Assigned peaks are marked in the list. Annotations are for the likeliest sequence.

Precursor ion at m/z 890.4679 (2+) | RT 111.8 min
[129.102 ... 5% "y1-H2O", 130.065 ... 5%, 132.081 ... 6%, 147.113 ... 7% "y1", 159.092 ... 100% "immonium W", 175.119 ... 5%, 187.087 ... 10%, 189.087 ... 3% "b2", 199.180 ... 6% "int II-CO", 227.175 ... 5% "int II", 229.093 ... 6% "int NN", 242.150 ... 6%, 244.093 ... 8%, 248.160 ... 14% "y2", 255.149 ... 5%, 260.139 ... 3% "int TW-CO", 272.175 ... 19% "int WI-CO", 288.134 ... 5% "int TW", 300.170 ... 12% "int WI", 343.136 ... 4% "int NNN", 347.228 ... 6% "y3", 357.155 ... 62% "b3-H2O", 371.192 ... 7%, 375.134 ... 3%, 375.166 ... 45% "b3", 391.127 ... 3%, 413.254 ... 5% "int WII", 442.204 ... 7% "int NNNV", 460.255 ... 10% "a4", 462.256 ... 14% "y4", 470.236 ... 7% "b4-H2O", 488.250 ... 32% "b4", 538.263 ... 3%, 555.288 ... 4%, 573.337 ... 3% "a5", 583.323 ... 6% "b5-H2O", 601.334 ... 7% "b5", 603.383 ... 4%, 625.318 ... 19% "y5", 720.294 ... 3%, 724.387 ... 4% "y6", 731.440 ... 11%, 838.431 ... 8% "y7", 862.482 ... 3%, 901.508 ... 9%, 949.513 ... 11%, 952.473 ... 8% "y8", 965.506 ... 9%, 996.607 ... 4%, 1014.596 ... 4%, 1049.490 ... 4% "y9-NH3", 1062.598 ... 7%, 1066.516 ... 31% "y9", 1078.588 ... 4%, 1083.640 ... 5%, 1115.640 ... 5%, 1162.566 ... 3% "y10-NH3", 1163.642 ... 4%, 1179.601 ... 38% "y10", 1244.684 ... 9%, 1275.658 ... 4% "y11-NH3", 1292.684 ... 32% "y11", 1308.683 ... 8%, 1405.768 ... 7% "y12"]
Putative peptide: STWIIINNNVYDVTK (confidence 99%)
Modified residues: none
Bond coverage: 13 of 14

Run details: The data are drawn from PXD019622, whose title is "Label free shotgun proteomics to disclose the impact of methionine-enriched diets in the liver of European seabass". The sample was obtained from Dicentrarchus labrax. Recorded for this sample: material: liver; time: 85 days of feeding. Protease for the digest: trypsin. Acquisition was done on Q Exactive.